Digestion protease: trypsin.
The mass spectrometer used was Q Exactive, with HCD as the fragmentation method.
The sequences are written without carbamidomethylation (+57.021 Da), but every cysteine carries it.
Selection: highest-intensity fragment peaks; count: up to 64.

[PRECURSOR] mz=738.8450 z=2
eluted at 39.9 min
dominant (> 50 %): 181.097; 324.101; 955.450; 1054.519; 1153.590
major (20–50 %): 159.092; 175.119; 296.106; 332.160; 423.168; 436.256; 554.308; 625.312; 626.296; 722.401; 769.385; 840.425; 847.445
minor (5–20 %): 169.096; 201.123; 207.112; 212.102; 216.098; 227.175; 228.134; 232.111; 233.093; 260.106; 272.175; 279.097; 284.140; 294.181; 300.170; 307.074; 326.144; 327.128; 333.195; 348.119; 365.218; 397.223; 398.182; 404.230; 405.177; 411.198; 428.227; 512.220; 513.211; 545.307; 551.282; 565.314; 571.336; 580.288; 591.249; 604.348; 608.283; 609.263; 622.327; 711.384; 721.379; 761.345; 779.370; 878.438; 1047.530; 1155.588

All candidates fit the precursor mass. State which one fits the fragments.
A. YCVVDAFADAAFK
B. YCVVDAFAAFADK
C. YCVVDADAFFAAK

The answer is A, YCVVDAFADAAFK. b and y ions matched: 11 for A, 9 for B and 8 for C.

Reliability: confident, 99%
Peak annotations: 294.181 y2, 365.218 y3, 436.256 y4, 551.282 y5, 769.385 y7, 840.425 y8, 955.450 y9, 1054.519 y10, 1153.590 y11, 324.101 b2, 423.168 b3, 296.106 a2, 405.177 int DAFA